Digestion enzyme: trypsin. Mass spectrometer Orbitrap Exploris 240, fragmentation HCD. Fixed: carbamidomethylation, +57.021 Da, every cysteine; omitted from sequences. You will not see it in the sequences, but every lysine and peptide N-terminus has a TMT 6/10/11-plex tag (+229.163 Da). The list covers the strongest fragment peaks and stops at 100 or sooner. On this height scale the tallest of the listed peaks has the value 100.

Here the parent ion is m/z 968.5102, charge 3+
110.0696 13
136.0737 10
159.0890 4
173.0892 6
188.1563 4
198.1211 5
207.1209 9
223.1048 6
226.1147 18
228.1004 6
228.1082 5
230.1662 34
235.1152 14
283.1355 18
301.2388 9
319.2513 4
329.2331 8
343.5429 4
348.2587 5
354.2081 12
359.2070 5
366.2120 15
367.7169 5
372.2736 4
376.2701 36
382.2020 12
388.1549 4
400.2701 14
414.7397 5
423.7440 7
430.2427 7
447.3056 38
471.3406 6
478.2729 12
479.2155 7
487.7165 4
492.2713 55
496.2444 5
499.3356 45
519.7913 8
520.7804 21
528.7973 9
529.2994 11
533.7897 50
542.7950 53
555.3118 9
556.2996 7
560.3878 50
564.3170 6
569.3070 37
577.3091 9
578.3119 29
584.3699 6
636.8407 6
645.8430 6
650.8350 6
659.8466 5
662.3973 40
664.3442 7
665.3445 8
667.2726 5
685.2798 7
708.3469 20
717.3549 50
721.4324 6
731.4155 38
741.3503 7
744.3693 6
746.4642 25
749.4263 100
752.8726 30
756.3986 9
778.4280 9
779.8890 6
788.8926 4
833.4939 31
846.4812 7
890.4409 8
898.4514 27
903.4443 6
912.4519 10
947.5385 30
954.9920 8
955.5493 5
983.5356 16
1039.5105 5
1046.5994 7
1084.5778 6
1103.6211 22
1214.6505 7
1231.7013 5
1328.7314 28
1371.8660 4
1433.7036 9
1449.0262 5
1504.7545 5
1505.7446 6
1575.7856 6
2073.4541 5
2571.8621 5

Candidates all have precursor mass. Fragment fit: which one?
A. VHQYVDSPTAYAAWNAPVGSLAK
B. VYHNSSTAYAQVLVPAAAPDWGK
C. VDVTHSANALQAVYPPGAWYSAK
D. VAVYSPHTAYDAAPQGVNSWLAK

VAVYSPHTAYDAAPQGVNSWLAK, choice D. Matched b and y ion counts: 6 for A, 2 for B, 3 for C and 25 for D.

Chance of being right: 0.99
Marked peaks: 376.27 [y1] | 447.31 [y2] | 560.39 [y3] | 746.46 [y4] | 833.49 [y5] | 947.54 [y6] | 1046.60 [y7] | 1103.62 [y8] | 1328.73 [y10] | 329.23 [b1] | 400.27 [b2] | 499.34 [b3] | 662.40 [b4] | 749.43 [b5] | 846.48 [b6] | 983.54 [b7] | 492.27 [b7 2+] | 1084.58 [b8] | 542.80 [b8 2+] | 578.31 [b9 2+] | 659.85 [b10 2+] | 1433.70 [b11] | 717.35 [b11 2+] | 752.87 [b12 2+] | 1575.79 [b13] | 1214.65 [y9-NH3] | 731.42 [b5-H2O] | 533.79 [b8-H2O 2+] | 569.31 [b9-H2O 2+] | 650.84 [b10-H2O 2+] | 708.35 [b11-H2O 2+] | 301.24 [a1] | 372.27 [a2] | 471.34 [a3] | 721.43 [a5] | 173.09 [internal TA] | 198.12 [internal PQ-CO] | 207.12 [internal PH-CO] | 226.11 [internal PQ] | 235.12 [internal PH] | 283.14 [internal PQG] | 382.20 [internal PQGV] | 388.15 [internal NSW] | 496.24 [internal PQGVN] | 685.28 [internal PHTAYD] | 110.07 [immonium H] | 136.07 [immonium Y] | 159.09 [immonium W] | 230.17 [tag ion]